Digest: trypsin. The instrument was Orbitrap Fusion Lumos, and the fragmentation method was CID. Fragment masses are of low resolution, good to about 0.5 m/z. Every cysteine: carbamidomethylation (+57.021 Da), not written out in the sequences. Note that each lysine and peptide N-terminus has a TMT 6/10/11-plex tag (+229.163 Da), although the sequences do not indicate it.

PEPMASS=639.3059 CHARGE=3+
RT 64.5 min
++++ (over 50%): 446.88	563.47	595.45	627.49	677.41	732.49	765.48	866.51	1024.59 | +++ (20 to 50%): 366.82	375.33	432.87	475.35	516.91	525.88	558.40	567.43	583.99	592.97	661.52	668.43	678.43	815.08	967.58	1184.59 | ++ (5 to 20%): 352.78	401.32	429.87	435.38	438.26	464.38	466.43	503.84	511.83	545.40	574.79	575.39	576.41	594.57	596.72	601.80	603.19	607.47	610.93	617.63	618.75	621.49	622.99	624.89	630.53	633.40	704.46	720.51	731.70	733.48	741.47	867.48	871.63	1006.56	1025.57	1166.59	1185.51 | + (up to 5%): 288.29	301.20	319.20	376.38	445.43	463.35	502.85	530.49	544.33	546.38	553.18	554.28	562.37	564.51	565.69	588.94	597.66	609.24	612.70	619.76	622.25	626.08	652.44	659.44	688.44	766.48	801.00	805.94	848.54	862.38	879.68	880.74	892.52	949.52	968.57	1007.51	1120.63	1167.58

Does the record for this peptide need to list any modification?
The answer is no.

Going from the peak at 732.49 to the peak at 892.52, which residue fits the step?
Here the gap is 160.03, a match for cysteine (C) with carbamidomethylation with its residue mass of 160.03.

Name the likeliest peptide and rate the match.
SFMHCGTTSDQFLR
Estimated probability: 99%

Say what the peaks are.
* 288.29 = y2
* 435.38 = y3
* 563.47 = y4
* 678.43 = y5
* 765.48 = y6
* 866.51 = y7
* 967.58 = y8
* 1024.59 = y9
* 1184.59 = y10
* 592.97 = y10²⁺
* 661.52 = y11²⁺
* 464.38 = b2
* 595.45 = b3
* 732.49 = b4
* 366.82 = b4²⁺
* 892.52 = b5
* 446.88 = b5²⁺
* 949.52 = b6
* 525.88 = b7²⁺
* 677.41 = b10²⁺
* 741.47 = b11²⁺
* 815.08 = b12²⁺
* 871.63 = b13²⁺
* 545.40 = y4-H2O
* 848.54 = y7-H2O
* 1006.56 = y9-H2O
* 503.84 = y9-H2O²⁺
* 1166.59 = y10-H2O
* 516.91 = b7-H2O²⁺
* 610.93 = b9-H2O²⁺
* 668.43 = b10-H2O²⁺
* 704.46 = a4
* 475.35 = b6²⁺ or y8-H2O²⁺
* 567.43 = a3 or b8-H2O²⁺
* 564.51 = y4 M+1
* 733.48 = b4 M+1
* 766.48 = y6 M+1
* 867.48 = y7 M+1
* 968.57 = y8 M+1
* 1025.57 = y9 M+1
* 1185.51 = y10 M+1

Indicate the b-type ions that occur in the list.
b2, b3, b4, b5, b6, b7, b10, b11, b12 and b13.